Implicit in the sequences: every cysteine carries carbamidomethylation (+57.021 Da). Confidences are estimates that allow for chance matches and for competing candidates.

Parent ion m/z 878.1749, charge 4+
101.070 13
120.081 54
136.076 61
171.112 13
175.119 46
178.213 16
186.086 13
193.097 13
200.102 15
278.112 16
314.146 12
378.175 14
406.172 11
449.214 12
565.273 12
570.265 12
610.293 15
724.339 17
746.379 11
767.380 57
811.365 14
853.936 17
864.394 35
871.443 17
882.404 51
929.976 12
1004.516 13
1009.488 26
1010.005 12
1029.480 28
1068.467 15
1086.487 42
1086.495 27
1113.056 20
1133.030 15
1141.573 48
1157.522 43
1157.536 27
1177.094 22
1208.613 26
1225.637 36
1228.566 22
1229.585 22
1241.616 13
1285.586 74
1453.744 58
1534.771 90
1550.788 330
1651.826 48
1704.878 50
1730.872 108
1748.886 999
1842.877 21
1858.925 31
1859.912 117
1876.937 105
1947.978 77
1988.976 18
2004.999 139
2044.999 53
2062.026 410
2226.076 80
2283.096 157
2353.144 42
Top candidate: LSSAHNGGSAFGAAGYGGAQPTPPMPTRPVSFHER
Confidence in the match: very strong, 99%
Competing matches: none
Modifications: none
Matched intensity: 83%
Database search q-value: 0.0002
Precursor neutral mass: 3508.670 Da
Ion assignments: 101.070 [imm. Q], 120.081 [imm. F], 136.076 [imm. Y], 175.119 [y1], 186.086 [internal GGA], 200.102 [internal AQ], 278.112 [internal GYG], 314.146 [internal GGAQ], 570.265 [b13-H2O(2+)], 610.293 [b6], 724.339 [b8], 767.380 [y13-NH3(2+)], 811.365 [b9], 864.394 [b10-H2O], 871.443 [y7], 882.404 [b10], 929.976 [y16-H2O(2+)], 1029.480 [b11], 1068.467 [b12-H2O], 1086.495 [b12], 1113.056 [y20(2+)], 1133.030 [y21-NH3(2+)], 1141.573 [y21(2+)], 1157.536 [b13], 1177.094 [y22(2+)], 1208.613 [y10-NH3], 1225.637 [y10], 1228.566 [b14], 1285.586 [b15], 1453.744 [y12], 1550.788 [y13], 1651.826 [y14], 1730.872 [y15-H2O], 1748.886 [y15], 1858.925 [y16-H2O], 1859.912 [y16-NH3], 1876.937 [y16], 1947.978 [y17], 2004.999 [y18], 2044.999 [y19-NH3], 2062.026 [y19], 2353.144 [y22]

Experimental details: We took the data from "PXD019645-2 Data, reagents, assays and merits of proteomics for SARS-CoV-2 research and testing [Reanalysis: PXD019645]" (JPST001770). The peptides result from digestion with trypsin. What were the spectra measured on? Orbitrap Fusion Lumos.